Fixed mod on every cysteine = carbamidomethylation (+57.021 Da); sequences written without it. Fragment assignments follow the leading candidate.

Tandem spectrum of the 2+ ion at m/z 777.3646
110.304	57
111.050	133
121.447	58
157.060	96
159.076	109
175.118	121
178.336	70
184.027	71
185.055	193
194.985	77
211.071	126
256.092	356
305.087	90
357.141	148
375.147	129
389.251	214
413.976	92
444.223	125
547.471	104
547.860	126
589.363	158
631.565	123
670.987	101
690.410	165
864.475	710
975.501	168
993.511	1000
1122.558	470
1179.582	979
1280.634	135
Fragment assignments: 175.12 (y1 +R), 389.25 (y3 +TI), 589.36 (y5 +SL), 690.41 (y6 +T), 864.48 (y8 +SS), 993.51 (y9 +E), 1122.56 (y10 +E), 1179.58 (y11 +G), 1280.63 (y12 +T), 375.15 (b4), 975.50 (y9-H2O), 185.06 (b2-H2O), 256.09 (b3-H2O), 357.14 (b4-H2O), 159.08 (int(SA))
Suggested sequence: N[+0.9840]SATGEESSTSLTIR
How sure: 99%
Competing matches: n/a
Calculated mass: 1552.7217 Da
Matched intensity: 78%
Backbone bonds with an ion: 9 of 14
Protein: Pregnancy-specific beta-1-glycoprotein 11 (PSG11, Q9UQ72)
Residues: 305-319
Protein's organism: Homo sapiens
Measured neutral mass: 1552.715 Da
Stretches of unproven order: N1-A3, S11-L12, T13-I14

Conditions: Origin (species): Homo sapiens. Protease for the digest: trypsin. Tandem mass spectra were obtained by HCD.